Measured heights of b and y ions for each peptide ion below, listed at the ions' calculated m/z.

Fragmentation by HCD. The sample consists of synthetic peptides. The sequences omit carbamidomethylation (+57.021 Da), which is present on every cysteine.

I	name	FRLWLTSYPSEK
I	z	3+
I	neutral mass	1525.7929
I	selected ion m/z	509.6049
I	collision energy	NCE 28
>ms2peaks
(147.113, 5) [y1];
(230.624, 14) [y4++];
(276.155, 4) [y2];
(302.174, 11) [b4++];
(304.177, 4) [b2];
(312.155, 5) [y5++];
(358.716, 5) [b5++];
(363.187, 8) [y3];
(406.195, 5) [y7++];
(409.240, 14) [b6++];
(417.261, 5) [b3];
(452.756, 1) [b7++];
(460.240, 100) [y4];
(603.340, 51) [b4];
(623.304, 28) [y5];
(690.370, 3) [y11++];
(710.336, 56) [y6];
(716.424, 47) [b5];
(811.383, 47) [y7];
(817.472, 9) [b6];
(904.504, 16) [b7];
(924.467, 3) [y8];
(1067.567, 4) [b8]
END

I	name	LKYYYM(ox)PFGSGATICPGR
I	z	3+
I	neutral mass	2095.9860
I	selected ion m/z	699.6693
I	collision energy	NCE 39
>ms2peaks
(175.119, 100) [y1];
(242.186, 18) [b2];
(329.193, 49) [y3];
(405.250, 17) [b3];
(489.224, 63) [y4];
(568.313, 13) [b4];
(602.308, 35) [y5];
(703.356, 34) [y6];
(774.393, 23) [y7];
(831.414, 18) [y8];
(878.412, 12) [b6];
(918.446, 16) [y9];
(975.464, 49) [b7];
(975.468, 49) [y10];
(1122.533, 15) [b8];
(1122.536, 15) [y11]
END

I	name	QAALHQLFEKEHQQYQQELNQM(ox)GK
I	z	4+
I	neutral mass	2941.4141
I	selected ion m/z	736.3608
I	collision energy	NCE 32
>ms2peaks
(136.074, 69) [Imm-Y];
(147.113, 34) [y1];
(200.103, 22) [b2];
(204.134, 30) [y2];
(271.140, 15) [b3];
(325.174, 10) [b6++];
(351.170, 37) [y3];
(478.249, 7) [b12+++];
(479.228, 28) [y4];
(520.935, 20) [b13+++];
(521.283, 35) [b5];
(593.271, 100) [y5];
(617.976, 27) [b15+++];
(649.342, 37) [b6];
(660.662, 21) [b16+++];
(703.348, 10) [b17+++];
(706.355, 78) [y6];
(780.900, 9) [b13++];
(835.398, 60) [y7];
(844.929, 8) [b14++];
(891.434, 16) [y21+++];
(926.460, 31) [b15++];
(963.456, 36) [y8];
(990.490, 13) [b16++];
(1017.471, 11) [y16++];
(1054.519, 8) [b17++];
(1091.005, 13) [y17++];
(1091.515, 22) [y9];
(1254.578, 13) [y10]
END

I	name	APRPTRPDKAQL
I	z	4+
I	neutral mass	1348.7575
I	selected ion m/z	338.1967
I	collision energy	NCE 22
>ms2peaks
(132.102, 2) [y1];
(163.103, 1) [b3++];
(169.097, 1) [b2];
(260.160, 1) [y2];
(331.198, 1) [y3];
(340.204, 1) [b6++];
(342.529, 1) [y9+++];
(364.209, 1) [b10+++];
(394.563, 3) [y10+++];
(406.895, 1) [b11+++];
(426.914, 100) [y11+++];
(446.243, 1) [b8++];
(464.764, 1) [y8++];
(510.291, 1) [b9++];
(513.291, 2) [y9++];
(574.320, 3) [y5];
(671.372, 1) [y6]
END

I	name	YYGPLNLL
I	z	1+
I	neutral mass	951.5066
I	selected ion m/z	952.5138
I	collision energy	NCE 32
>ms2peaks
(245.186, 17) [y2];
(327.134, 71) [b2];
(359.229, 44) [y3];
(384.155, 100) [b3];
(569.366, 88) [y5];
(594.292, 63) [b5];
(626.387, 61) [y6];
(708.335, 48) [b6];
(789.451, 8) [y7];
(821.419, 47) [b7]
END

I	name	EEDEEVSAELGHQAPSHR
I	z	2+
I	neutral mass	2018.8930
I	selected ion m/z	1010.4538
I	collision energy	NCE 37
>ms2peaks
(175.119, 50) [y1];
(259.092, 50) [b2];
(312.178, 16) [y2];
(374.119, 62) [b3];
(496.263, 78) [y4];
(503.162, 26) [b4];
(567.300, 58) [y5];
(632.205, 19) [b5];
(695.358, 42) [y6];
(832.417, 39) [y7];
(889.439, 65) [y8];
(1002.523, 41) [y9];
(1131.565, 28) [y10];
(1202.603, 33) [y11];
(1289.635, 100) [y12];
(1388.703, 34) [y13]
END